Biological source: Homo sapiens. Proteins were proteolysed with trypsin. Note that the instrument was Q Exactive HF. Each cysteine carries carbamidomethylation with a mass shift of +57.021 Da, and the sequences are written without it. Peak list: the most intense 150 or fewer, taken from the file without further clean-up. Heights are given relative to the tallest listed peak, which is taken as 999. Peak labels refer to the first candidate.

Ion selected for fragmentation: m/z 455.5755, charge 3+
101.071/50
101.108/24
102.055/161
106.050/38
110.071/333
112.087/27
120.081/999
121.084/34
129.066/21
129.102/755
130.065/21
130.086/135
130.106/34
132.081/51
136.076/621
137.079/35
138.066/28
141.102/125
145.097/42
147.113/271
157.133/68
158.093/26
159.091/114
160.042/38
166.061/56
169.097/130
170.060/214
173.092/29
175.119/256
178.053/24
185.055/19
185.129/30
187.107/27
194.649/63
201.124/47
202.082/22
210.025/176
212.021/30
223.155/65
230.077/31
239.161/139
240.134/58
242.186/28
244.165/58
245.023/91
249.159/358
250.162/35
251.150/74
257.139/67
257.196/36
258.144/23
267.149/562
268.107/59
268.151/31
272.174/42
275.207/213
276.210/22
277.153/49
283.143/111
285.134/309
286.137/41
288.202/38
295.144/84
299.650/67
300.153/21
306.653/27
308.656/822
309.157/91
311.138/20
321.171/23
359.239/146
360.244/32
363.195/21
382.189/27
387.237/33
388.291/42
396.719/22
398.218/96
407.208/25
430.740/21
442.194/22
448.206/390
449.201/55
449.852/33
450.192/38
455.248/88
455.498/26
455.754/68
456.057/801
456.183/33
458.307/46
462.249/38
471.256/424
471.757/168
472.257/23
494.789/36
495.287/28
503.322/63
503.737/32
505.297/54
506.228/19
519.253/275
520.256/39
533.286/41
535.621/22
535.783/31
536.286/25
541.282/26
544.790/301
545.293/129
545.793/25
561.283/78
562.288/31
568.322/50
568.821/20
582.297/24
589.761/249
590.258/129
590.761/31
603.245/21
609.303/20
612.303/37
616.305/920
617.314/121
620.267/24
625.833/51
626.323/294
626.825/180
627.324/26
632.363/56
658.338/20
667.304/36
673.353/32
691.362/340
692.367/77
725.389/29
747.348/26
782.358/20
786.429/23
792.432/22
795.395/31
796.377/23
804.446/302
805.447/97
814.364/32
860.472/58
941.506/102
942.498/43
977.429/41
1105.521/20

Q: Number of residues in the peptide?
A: It has 11 residues.

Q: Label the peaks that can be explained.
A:
imm(K) 101.11
imm(E) 102.06
imm(F) 120.08
imm(F) iso1 121.08
y_1-H2O 129.10
y_1-NH3 130.09
y_1-H2O iso1 130.11
y_1 147.11
y_3²⁺ 194.65
a_2 202.08
b_2 230.08
y_2-H2O 257.20
y_2 275.21
y_2 iso1 276.21
y_3 388.29
y_7²⁺ 430.74
y_8²⁺ 494.79
y_8²⁺ iso1 495.29
y_4 503.32
y_9²⁺ 568.32
y_9²⁺ iso1 568.82
b_5-NH3 603.25
b_5 620.27
y_10²⁺ 625.83
y_5 632.36
y_7 860.47
b_8 977.43

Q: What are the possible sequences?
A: NDFKDIEDIKK (0.99)